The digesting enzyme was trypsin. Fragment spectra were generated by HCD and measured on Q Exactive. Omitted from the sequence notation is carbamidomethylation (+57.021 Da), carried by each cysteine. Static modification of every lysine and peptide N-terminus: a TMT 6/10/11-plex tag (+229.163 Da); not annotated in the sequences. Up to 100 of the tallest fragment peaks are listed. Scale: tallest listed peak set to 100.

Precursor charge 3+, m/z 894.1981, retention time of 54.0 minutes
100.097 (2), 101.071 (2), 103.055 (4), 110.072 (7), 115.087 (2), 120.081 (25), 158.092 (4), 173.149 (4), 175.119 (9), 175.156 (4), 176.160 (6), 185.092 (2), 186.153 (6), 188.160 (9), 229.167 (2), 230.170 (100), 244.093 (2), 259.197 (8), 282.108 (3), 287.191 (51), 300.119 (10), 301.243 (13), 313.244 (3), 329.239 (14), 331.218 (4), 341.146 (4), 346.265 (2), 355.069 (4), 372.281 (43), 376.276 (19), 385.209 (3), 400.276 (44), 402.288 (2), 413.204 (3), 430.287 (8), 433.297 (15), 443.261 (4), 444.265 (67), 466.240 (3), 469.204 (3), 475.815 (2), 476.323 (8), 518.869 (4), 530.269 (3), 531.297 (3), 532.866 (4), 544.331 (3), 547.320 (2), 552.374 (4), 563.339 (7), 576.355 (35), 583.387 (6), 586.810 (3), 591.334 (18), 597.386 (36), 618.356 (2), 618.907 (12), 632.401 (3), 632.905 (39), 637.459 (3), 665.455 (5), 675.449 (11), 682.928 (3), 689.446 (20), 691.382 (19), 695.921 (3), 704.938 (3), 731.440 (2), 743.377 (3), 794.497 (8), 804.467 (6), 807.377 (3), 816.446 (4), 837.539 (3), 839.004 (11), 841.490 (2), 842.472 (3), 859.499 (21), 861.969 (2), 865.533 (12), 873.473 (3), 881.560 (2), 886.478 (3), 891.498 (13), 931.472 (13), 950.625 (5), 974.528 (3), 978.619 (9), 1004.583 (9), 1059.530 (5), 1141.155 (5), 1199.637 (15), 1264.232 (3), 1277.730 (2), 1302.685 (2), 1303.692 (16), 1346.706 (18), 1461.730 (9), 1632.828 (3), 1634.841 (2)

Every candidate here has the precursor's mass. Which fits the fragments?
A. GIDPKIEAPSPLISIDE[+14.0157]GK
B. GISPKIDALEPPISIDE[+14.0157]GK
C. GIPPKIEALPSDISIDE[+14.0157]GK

Chosen: C (GIPPKIEALPSDISIDE[+14.0157]GK). b and y ions matched: 11 for A, 11 for B and 17 for C.

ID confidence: highly likely, 85%
Interpreted peaks:
- 185.092: int PS
- 230.170: tag ion
- 259.197: a1
- 282.108: int PSD-H2O
- 287.191: b1
- 300.119: int PSD
- 372.281: a2
- 376.276: y1
- 400.276: b2
- 413.204: int LPSD
- 433.297: y2
- 476.323: b5^2
- 532.866: b6^2
- 552.374: int PPK
- 576.355: y3
- 597.386: b7^2
- 632.905: b8^2
- 665.455: int IPPK
- 689.446: b9^2
- 691.382: y4
- 794.497: int PPKIE
- 804.467: y5
- 839.004: b12^2
- 865.533: int PPKIEA
- 881.560: int PKIEAL
- 891.498: y6
- 1004.583: y7
- 1141.155: y17^2
- 1303.692: y10